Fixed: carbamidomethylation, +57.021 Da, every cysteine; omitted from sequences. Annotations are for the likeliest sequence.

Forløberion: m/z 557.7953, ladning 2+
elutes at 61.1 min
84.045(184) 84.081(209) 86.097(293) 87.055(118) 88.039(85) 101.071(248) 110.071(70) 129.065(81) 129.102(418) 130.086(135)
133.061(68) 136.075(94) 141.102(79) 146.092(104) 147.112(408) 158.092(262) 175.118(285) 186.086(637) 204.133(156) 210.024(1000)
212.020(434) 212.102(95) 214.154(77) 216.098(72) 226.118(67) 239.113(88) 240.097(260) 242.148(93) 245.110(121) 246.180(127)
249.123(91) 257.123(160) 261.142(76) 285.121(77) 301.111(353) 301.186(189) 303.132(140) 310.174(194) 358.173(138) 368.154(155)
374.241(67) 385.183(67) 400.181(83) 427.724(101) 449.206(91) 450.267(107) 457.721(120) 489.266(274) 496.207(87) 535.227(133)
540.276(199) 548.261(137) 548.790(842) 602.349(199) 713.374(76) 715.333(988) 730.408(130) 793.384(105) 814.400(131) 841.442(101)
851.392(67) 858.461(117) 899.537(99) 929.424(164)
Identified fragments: 147.112 = y1+ +K; 246.180 = y2+ +V; 374.241 = y3+ +Q; 489.266 = y4+ +D; 602.349 = y5+ +I; 730.408 = y6+ +Q; 858.461 = y7+ +Q; 257.123 = b2+ +QQ; 385.183 = b3+ +Q; 129.102 = y1-H2O+; 130.086 = y1-NH3+; 713.374 = y6-NH3+; 841.442 = y7-NH3+; 239.113 = b2-H2O+; 240.097 = b2-NH3+; 368.154 = b3-NH3+; 496.207 = b4-NH3+; 851.392 = b7-H2O+; 101.071 = a1+; 548.790 = prec-H2O++; 84.045 = imm Q-NH3; 84.081 = imm K-NH3; 86.097 = imm L/I; 88.039 = imm D
Leading candidate: QQQQIDQVK [0.99]
Modifications: none
Precursor error: -1.6 ppm
Backbone bonds with an ion: 7 of 8
Order not shown by the fragments: none

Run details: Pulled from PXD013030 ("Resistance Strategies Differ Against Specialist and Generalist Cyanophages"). Recorded for this sample: organism: Synechococcus; treatment: cyanophage infection. The protease here was trypsin. Note that the data were acquired on Q Exactive with HCD fragmentation.